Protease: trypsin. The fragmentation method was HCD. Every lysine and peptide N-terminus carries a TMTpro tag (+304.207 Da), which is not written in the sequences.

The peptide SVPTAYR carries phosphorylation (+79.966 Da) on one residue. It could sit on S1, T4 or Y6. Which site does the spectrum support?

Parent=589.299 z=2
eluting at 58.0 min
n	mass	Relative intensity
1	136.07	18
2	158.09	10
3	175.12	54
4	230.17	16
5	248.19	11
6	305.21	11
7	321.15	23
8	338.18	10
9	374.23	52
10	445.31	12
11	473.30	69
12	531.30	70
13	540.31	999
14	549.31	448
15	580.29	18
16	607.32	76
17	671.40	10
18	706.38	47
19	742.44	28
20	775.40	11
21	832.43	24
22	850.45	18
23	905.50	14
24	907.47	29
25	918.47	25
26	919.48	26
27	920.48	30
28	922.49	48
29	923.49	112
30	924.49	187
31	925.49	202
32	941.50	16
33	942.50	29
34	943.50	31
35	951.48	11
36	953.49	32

A fit to y5 at 607.32 and y6 at 706.38 is obtained with S1 and not with T4. Evidence: y2 at 338.18, y5 at 607.32 and y6 at 706.38. Fits S1. Does not fit Y6. The peptide is S[+79.9663]VPTAYR; the site is S1.

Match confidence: high
Fragment ions:
136.07 immonium Y
158.09 y1-NH3
175.12 y1
305.21 whole tag
321.15 y2-NH3
338.18 y2
473.30 b2-H3PO4
540.31 p-H3PO4^2
580.29 p-H2O^2
607.32 y5
671.40 b4-H3PO4
706.38 y6
742.44 b5-H3PO4
905.50 b6-H3PO4